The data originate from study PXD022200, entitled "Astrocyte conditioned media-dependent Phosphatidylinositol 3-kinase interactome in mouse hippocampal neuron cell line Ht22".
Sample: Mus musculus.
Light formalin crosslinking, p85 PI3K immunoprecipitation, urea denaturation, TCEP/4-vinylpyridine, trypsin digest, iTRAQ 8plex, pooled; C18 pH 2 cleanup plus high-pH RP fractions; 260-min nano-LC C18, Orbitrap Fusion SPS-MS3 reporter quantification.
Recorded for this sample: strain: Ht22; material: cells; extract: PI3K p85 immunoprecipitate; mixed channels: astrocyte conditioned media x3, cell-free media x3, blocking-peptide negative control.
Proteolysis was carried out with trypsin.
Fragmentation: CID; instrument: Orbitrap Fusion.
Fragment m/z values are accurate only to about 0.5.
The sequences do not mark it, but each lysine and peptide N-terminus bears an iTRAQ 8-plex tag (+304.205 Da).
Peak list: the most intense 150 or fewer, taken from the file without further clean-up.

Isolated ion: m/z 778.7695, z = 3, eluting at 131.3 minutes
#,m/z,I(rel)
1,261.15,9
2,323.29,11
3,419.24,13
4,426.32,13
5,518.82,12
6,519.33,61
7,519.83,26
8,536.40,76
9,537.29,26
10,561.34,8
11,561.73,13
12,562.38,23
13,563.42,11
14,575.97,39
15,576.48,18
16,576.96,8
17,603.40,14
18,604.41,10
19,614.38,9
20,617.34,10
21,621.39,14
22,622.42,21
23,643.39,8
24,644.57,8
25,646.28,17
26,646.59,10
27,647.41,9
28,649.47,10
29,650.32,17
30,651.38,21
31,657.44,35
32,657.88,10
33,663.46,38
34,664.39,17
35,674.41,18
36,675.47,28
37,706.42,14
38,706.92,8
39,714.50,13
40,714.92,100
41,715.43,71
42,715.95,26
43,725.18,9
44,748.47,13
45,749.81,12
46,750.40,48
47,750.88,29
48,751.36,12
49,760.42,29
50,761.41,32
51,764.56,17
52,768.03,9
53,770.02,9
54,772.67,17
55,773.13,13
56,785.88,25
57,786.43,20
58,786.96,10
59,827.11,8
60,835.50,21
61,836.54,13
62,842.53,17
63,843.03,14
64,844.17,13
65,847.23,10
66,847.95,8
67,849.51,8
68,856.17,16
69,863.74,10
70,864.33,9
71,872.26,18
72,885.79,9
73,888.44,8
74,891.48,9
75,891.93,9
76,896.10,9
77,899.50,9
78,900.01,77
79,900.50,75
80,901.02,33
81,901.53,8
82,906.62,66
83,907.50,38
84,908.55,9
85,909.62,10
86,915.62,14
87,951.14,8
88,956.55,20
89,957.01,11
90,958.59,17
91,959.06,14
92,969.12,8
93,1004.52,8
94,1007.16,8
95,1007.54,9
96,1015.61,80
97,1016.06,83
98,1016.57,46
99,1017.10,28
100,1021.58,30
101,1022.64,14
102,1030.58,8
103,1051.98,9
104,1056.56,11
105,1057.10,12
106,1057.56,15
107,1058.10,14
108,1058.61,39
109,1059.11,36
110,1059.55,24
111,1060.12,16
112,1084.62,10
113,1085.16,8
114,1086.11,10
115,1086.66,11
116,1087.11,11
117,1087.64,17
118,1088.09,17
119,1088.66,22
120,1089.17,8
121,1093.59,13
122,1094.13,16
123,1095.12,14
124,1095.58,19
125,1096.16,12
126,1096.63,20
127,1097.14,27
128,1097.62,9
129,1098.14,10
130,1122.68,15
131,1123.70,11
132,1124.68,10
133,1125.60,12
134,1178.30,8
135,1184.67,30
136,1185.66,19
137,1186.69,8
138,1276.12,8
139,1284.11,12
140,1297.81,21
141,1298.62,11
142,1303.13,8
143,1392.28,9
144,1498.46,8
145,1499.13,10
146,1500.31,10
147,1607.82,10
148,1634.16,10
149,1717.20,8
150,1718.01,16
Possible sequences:
1. NKGEIYDAAIDLFTR [0.99]
Mods: only the fixed ones
Molecular formula: C91[13C]14H168N26[15N]2O31
Monoisotopic mass: 2333.2841 Da
Precursor mass error: +1.1 ppm
Protein match: Phosphatidylinositol 4,5-bisphosphate 3-kinase catalytic subunit alpha isoform (Pik3ca, P42337)
Species: Mus musculus
Observed mass: 2333.287 Da
Fragment ions: 536.40 -> y(4); 651.38 -> y(5); 764.56 -> y(6); 835.50 -> y(7); 906.62 -> y(8); 1021.58 -> y(9); 1184.67 -> y(10); 1297.81 -> y(11); 649.47 -> y(11)^2; 958.59 -> y(14)^2; 419.24 -> b(1); 426.32 -> b(2)^2; 575.97 -> b(5)^2; 657.44 -> b(6)^2; 714.92 -> b(7)^2; 750.40 -> b(8)^2; 842.53 -> b(10)^2; 900.01 -> b(11)^2; 956.55 -> b(12)^2; 888.44 -> y(8)-H2O; 1004.52 -> y(9)-NH3; 519.33 -> b(4)^2 or y(4)-NH3; 773.13 -> prec-H2O^3; 537.29 -> y(4)+i; 836.54 -> y(7)+i; 907.50 -> y(8)+i; 1022.64 -> y(9)+i; 1185.66 -> y(10)+i; 1298.62 -> y(11)+i